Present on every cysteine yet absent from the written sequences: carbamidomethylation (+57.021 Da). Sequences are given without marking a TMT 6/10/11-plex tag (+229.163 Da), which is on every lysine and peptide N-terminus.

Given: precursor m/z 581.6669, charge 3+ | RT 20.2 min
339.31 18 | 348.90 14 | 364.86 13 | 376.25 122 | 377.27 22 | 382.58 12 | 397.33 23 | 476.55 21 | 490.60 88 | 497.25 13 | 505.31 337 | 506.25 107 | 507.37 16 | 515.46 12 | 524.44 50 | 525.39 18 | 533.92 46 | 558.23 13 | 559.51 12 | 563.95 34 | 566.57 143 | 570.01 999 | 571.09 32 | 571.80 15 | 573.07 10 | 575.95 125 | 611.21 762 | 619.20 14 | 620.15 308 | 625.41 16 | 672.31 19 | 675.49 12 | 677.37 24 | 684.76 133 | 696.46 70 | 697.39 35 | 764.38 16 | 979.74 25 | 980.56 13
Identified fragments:
376.25 → y1
505.31 → y2
677.37 → y4
524.44 → y7^2
696.46 → b5
397.33 → b6^2
490.60 → b7^2
533.92 → b8^2
620.15 → b10^2
684.76 → b11^2
377.27 → y1 iso1
506.25 → y2 iso1
697.39 → b5 iso1
Suggested sequence: PAVQAPWSTAEK, 99%
Molecular formula: C74[13C]8H129N17[15N]2O22; Calculated monoisotopic mass: 1741.9769 Da; Mass error: +1.1 ppm; Intensity explained: 36%; Cleavages seen: 6 of 11; Organism: Homo sapiens; Stretches of unproven order: P1-A5, T9-A10

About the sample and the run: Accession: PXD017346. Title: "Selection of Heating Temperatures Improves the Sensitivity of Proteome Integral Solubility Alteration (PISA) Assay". The biological material was derived from Homo sapiens. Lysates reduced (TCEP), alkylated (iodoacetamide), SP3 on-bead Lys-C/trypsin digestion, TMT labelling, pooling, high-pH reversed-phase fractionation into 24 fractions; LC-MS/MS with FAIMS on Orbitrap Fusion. Sample conditions: material: cell line lysate. Digestion was done with trypsin. The peptide ions were fragmented by CID; the mass spectrometer was Orbitrap Fusion. Fragment masses are of low resolution, good to about 0.5 m/z.